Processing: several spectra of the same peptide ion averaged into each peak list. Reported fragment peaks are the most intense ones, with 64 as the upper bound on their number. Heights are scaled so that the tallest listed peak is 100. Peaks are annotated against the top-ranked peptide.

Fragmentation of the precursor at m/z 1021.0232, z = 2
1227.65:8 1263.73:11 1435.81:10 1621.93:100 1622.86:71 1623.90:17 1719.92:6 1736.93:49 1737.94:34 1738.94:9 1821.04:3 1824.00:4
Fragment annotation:
- y15+, 1621.93
- y15+ M+1, 1622.86
- y11+, 1263.73
- y13+, 1435.81
Peptide call: (+304.21)-N(+0.98)SVATGEVYPLDSEVR
Estimated confidence: 60%
Other candidates: none of these (40%)

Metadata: Species sampled: Arabidopsis thaliana. The peptide ions were fragmented by CID. Low-resolution MS/MS; allow 0.5 m/z on fragment masses.